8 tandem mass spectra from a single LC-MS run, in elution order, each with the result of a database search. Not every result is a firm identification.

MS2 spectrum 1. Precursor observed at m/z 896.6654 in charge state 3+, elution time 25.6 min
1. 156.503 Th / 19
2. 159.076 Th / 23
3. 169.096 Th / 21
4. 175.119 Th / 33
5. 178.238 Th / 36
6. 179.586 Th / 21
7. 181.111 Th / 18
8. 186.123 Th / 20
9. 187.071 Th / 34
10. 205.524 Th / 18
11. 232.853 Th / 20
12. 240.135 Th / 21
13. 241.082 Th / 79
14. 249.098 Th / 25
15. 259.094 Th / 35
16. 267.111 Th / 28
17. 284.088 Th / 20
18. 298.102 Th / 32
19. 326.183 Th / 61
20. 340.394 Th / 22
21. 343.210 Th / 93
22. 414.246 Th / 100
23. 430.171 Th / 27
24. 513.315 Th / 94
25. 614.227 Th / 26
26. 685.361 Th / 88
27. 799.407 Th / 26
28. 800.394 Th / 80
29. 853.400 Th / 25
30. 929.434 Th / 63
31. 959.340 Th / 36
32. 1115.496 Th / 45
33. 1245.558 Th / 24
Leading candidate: EHYSDS[+79.9663]EEEEEEGEEDGDVAPAR - 50%; alternatively EHYS[+79.9663]DSEEEEEEGEEDGDVAPAR - 45%
Annotation for the first candidate:
159.076 internal EG-CO
169.096 internal AP
175.119 y1
187.071 internal EG
240.135 internal APA
241.082 internal EE-H2O
249.098 b2-H2O
259.094 internal EE
267.111 b2
326.183 y3-NH3
343.210 y3
414.246 y4
430.171 b3
513.315 y5
614.227 b5-H2O
685.361 y7
800.394 y8
929.434 y9
959.340 b8-H3PO4
1115.496 y11

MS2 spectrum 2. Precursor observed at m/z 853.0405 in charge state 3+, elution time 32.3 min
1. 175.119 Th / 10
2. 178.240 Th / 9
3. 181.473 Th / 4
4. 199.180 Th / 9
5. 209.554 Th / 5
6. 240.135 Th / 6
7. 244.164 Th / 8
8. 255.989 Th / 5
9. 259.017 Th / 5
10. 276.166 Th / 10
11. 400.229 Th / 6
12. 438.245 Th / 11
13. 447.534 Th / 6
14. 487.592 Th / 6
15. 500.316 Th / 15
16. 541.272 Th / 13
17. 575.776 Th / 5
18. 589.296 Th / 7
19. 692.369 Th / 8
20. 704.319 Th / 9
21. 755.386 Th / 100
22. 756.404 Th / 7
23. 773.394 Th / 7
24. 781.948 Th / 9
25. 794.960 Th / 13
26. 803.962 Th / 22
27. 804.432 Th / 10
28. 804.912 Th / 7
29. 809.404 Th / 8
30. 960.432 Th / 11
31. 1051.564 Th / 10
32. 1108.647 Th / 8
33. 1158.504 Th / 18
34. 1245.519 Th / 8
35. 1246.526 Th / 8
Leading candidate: SRDLS[+79.9663]PPDNHLSPQNDDSPETR - 55%; alternatively S[+79.9663]RDLSPPDNHLSPQNDDSPETR - 20%; alternatively SRDLSPPDNHLS[+79.9663]PQNDDSPETR - 15%
Annotation for the first candidate:
175.119 y1
276.166 y2
541.272 b5-H3PO4
589.296 y5
704.319 y6
1158.504 y10
1245.519 y11
1246.526 y11 isotope

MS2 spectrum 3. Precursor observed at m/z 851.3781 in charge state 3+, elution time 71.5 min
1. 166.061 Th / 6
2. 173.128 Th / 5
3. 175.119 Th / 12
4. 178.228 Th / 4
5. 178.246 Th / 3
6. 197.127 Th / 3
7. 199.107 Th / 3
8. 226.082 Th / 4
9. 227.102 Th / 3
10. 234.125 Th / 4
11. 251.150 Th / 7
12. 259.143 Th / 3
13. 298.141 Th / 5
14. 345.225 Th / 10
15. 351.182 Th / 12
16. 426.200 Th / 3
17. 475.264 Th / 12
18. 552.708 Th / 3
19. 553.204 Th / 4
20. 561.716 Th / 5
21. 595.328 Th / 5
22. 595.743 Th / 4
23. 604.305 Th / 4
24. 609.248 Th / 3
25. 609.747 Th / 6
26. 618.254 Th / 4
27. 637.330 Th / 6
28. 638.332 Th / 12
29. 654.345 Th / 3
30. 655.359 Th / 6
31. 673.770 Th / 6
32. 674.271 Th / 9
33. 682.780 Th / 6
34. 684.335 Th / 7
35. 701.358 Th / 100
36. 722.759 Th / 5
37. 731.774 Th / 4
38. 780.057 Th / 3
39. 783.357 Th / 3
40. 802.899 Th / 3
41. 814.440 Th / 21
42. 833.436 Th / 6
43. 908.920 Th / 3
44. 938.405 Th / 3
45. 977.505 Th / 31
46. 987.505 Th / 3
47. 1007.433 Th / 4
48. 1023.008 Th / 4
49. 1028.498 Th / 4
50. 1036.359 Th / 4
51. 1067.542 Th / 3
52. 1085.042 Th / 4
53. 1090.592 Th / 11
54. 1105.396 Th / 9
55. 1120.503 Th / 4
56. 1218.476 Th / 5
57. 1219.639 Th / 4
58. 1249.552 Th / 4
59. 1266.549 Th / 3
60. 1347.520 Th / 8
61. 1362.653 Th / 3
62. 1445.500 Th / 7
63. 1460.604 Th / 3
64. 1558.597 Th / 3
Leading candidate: QNS[+79.9663]ATERADS[+79.9663]IEIYIPEAQTR - 85%; alternatively QNS[+79.9663]AT[+79.9663]ERADSIEIYIPEAQTR - 15%
Mods: phosphorylation on S3 and phosphorylation on S10
Annotation for the first candidate:
175.119 y1
199.107 internal PE-CO
226.082 b2-NH3
227.102 internal PE
259.143 y2-NH3
298.141 internal PEA
351.182 y6 2+
426.200 internal PEAQ
475.264 y4
561.716 b10-H3PO4 2+
604.305 y5
618.254 b11-H3PO4 2+
682.780 b12-H3PO4 2+
684.335 y6-NH3
701.358 y6
722.759 b12-H2O 2+
731.774 b12 2+
814.440 y7
977.505 y8
987.505 y17-H3PO4 2+
1023.008 y18-H3PO4 2+
1090.592 y9
1219.639 y10
1445.500 b12-NH3
1558.597 b13-NH3

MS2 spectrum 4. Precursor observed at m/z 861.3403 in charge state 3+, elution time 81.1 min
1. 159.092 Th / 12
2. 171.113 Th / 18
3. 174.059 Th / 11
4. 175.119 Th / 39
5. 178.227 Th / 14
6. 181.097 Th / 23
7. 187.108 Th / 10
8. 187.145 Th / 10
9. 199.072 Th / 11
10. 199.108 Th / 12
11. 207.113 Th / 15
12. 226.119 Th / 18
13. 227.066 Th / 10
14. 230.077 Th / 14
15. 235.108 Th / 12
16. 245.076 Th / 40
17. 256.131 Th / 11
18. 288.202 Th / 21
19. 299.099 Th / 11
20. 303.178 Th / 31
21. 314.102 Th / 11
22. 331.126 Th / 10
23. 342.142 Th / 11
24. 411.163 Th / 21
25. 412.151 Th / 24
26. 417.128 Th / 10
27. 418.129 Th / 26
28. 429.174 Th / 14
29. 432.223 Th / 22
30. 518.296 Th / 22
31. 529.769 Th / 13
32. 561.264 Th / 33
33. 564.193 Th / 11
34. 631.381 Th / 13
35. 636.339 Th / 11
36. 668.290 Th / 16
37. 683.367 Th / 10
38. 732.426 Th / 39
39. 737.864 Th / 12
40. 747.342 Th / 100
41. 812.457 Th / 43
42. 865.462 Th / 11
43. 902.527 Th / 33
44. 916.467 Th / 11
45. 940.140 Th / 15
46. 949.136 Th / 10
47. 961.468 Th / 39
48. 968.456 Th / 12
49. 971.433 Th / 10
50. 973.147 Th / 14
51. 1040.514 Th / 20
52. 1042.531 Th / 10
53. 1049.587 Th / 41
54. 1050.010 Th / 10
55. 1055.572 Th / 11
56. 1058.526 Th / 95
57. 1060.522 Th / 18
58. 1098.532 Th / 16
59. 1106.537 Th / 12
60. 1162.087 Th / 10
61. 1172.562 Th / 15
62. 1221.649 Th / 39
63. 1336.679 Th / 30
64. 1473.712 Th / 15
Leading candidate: GDEDFQSDSDS[+79.9663]FNPTLWEEQR - 35%; alternatively GDEDFQS[+79.9663]DSDSFNPTLWEEQR - 35%; alternatively GDEDFQSDS[+79.9663]DSFNPTLWEEQR - 25%
Annotation for the first candidate:
159.092 Imm-W
175.119 y1
303.178 y2
331.126 internal QSD
417.128 b4
432.223 y3
529.769 y8 2+
561.264 y4
564.193 b5
747.342 y5
961.468 y7
1040.514 y8-H2O
1058.526 y8
1172.562 y9

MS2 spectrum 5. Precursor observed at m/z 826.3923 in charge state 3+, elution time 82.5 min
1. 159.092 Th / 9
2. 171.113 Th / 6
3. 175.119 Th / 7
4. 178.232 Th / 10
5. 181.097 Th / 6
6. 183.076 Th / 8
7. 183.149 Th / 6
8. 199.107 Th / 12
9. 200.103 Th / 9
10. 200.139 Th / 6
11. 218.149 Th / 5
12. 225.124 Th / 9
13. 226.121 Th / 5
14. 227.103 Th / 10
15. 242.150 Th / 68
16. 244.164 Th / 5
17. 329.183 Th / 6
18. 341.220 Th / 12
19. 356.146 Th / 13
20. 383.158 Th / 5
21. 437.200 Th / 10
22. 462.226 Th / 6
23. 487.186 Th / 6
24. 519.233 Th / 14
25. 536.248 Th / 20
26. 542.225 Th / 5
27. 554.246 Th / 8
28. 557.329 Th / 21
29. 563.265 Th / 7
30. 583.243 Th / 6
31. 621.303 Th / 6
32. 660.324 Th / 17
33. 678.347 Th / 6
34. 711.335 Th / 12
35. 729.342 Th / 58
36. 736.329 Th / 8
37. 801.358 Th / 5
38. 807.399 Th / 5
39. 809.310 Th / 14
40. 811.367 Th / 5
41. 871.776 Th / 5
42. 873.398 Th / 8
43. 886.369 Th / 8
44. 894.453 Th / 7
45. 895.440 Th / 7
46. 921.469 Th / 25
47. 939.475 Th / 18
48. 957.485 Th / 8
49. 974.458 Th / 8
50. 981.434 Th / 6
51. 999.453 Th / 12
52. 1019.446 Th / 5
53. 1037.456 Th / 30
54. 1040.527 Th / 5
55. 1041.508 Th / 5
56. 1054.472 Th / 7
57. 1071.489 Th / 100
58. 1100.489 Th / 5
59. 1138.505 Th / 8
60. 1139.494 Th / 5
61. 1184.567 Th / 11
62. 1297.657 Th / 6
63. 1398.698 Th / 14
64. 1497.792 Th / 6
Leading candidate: LQVPTPEEMSNLTPESS[+79.9663]PELAK - 65%; alternatively LQVPTPEEMSNLTPES[+79.9663]SPELAK - 25%
Annotation for the first candidate:
200.139 y2-H2O
218.149 y2
225.124 b2-NH3
242.150 b2
329.183 internal NLT
341.220 b3
356.146 internal PEE
487.186 internal PEEM
519.233 y9 2+
554.246 internal PTPEE
557.329 y5
811.367 y7
894.453 b8
939.475 y9-H3PO4
1019.446 y9-H2O
1037.456 y9
1040.527 y10-H3PO4
1138.505 y10

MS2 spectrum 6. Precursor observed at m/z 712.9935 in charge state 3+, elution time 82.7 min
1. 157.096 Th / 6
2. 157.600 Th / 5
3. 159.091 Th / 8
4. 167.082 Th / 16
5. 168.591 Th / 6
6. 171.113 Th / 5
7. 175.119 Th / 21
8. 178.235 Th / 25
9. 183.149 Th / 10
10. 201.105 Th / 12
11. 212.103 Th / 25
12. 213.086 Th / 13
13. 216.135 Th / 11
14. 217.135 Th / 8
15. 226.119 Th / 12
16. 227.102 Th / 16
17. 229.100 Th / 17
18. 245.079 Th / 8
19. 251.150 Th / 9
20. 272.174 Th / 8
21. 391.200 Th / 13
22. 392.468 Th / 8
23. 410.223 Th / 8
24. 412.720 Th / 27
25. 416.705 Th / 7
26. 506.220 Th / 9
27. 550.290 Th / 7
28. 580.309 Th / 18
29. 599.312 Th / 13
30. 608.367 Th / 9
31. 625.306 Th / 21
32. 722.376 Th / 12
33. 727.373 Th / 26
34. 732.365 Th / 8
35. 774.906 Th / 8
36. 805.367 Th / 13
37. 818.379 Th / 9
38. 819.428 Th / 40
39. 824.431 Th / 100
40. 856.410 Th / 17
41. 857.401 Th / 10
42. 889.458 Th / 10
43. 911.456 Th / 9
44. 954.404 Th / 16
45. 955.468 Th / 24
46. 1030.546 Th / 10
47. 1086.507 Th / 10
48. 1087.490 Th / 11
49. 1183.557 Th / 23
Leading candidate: SKSGS[+79.9663]GLQEPMMPFGASAFK - 40%; alternatively SKS[+79.9663]GSGLQEPMMPFGASAFK - 40%; alternatively S[+79.9663]KSGSGLQEPMMPFGASAFK - 10%
Annotation for the first candidate:
216.135 b2
412.720 y8 2+
580.309 y6
599.312 b7-H3PO4
727.373 y7
824.431 y8
856.410 b9-H3PO4
954.404 b9
955.468 y9
1086.507 y10
1183.557 y11

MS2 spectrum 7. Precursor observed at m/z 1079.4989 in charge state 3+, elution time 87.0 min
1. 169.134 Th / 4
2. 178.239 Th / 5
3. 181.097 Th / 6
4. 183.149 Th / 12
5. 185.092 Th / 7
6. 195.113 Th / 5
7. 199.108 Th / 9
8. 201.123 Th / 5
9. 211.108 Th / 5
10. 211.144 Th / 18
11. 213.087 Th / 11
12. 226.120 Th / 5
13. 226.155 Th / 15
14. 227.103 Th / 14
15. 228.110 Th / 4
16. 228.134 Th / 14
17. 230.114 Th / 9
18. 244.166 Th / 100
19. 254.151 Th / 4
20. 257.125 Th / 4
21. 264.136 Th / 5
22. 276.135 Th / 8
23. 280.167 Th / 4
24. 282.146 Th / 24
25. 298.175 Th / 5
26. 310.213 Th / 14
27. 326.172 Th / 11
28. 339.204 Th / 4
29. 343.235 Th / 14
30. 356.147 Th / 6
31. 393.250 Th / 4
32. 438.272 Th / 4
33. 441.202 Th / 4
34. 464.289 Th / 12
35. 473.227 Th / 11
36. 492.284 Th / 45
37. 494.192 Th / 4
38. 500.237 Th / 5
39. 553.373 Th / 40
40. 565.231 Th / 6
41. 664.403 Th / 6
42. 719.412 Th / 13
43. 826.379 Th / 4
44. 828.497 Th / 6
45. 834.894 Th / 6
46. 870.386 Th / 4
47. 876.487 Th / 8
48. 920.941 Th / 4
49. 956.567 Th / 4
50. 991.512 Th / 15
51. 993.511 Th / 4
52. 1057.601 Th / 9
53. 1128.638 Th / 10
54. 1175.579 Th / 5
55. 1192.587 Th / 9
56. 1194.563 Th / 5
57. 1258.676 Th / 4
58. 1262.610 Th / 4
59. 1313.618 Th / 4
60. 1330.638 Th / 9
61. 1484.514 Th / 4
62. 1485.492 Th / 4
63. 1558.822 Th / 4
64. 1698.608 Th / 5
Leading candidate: VQPPSPLPSSIDSNS[+79.9663]S[+79.9663]PEEATQFQPIVPK - 20%; alternatively VQPPSPLPS[+79.9663]SIDSNSS[+79.9663]PEEATQFQPIVPK - 15%; alternatively VQPPSPLPSS[+79.9663]IDSNSS[+79.9663]PEEATQFQPIVPK - 15%; alternatively VQPPSPLPSSIDS[+79.9663]NSS[+79.9663]PEEATQFQPIVPK - 15%
Annotation for the first candidate:
211.108 b2-NH3
226.155 y2-H2O
228.134 b2
244.166 y2
264.136 internal PPS-H2O
280.167 internal SPL-H2O
282.146 internal PPS
298.175 internal SPL
310.213 internal PIV
339.204 internal QPI
343.235 y3
356.147 internal PEE
438.272 internal QPIV
492.284 internal PPSPL
500.237 internal PSSID
553.373 y5
664.403 y6-NH3
719.412 b7
828.497 y7
956.567 y8
1057.601 y9
1128.638 y10

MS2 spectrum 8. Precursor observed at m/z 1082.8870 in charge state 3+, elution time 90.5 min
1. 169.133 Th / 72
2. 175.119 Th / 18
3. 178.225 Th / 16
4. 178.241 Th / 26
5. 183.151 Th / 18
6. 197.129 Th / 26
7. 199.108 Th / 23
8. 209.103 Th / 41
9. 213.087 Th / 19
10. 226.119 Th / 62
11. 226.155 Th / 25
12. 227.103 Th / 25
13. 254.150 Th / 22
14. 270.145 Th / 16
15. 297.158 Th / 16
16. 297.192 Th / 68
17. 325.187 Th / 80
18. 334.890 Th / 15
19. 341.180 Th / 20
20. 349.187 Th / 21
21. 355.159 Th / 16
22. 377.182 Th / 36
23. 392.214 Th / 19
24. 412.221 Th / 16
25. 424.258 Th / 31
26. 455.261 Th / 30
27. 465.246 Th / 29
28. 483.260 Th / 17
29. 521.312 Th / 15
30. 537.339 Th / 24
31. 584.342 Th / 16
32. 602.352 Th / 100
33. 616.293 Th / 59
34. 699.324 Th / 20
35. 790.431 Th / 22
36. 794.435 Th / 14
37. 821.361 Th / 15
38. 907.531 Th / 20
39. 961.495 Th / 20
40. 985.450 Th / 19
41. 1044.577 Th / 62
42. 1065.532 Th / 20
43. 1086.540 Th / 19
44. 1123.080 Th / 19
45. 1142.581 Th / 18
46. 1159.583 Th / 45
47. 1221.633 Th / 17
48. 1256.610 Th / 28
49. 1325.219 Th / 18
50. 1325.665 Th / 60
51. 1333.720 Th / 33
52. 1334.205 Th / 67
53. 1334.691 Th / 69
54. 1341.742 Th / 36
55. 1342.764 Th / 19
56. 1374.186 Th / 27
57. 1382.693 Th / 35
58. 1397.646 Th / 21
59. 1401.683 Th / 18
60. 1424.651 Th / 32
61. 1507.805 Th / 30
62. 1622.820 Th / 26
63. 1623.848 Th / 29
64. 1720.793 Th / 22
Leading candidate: ASAGPVPGAVVIAEGLHPSLPS[+79.9663]PTGNSTPLGTSK - 90%
Mods: phosphorylation on S22
Annotation:
226.119 internal AGP
254.150 internal GPV
325.187 internal AGPV
392.214 y4
424.258 internal PGAVV
455.261 a6
465.246 b6-H2O
483.260 b6
521.312 internal PVPGAV
537.339 internal PGAVVI
584.342 y6-H2O
602.352 y6
790.431 y8
961.495 y10
1065.532 y22-H3PO4 2+
1123.080 b25-H3PO4 2+
1142.581 y12-NH3
1159.583 y12
1325.665 y14-H3PO4
1333.720 y28-H3PO4 2+
1374.186 y28-NH3 2+
1382.693 y28 2+
1622.820 y17-H3PO4
1720.793 y17

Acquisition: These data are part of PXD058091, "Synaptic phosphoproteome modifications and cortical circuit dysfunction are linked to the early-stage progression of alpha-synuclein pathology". This one is from Mus musculus. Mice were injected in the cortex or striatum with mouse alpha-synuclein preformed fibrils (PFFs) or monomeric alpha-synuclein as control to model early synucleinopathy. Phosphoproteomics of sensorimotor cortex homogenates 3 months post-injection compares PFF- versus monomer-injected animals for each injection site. Conditions of this sample: strain: C57; material: sensorimotor cortex homogenate; treatment: monomeric alpha-synuclein (control); time: 3 months post-injection; extract: phosphopeptide enrichment (PolyMAC). Enzyme used for proteolysis: trypsin. MS2 spectra: HCD, acquired on Orbitrap Fusion Lumos.